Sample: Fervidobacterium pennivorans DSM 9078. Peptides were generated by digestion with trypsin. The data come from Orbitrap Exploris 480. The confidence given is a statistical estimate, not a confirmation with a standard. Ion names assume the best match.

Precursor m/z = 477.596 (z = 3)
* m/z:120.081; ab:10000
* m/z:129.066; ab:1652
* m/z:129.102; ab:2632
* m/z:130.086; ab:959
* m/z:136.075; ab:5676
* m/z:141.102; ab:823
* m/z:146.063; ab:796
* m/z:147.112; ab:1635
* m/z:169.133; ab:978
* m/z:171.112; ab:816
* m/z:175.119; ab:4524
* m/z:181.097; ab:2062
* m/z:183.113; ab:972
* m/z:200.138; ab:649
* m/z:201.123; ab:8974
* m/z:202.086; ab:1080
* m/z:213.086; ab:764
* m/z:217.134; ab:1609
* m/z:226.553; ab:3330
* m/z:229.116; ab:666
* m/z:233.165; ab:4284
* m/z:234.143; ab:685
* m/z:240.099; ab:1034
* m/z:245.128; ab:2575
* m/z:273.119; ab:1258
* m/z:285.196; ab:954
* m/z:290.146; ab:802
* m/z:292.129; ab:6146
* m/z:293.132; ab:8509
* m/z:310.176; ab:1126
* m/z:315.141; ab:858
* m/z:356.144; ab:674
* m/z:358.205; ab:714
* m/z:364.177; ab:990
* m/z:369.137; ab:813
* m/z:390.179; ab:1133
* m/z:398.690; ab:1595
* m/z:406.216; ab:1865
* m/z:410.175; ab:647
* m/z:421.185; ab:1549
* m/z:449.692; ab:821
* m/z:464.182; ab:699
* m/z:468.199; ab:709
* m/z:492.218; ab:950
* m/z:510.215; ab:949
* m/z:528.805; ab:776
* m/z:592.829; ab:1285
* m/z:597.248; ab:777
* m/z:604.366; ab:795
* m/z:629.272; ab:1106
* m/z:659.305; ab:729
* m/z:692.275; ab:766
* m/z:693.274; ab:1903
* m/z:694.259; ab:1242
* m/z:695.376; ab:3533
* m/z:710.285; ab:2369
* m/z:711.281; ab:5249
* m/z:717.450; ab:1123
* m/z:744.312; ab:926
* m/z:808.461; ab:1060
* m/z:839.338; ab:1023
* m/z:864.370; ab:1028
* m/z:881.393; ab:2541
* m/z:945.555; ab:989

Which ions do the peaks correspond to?
147.11 → y1 +K
234.14 → y2 +S
604.37 → y5 +KEL
717.45 → y6 +I
945.56 → y8 +EV
229.12 → b2 +DI
129.10 → y1-H2O
130.09 → y1-NH3
528.81 → y9-NH3++
592.83 → y10-H2O++
597.25 → b5-H2O
201.12 → a2

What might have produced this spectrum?
* DIEQEVIKELSK - almost certain

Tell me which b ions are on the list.
b2.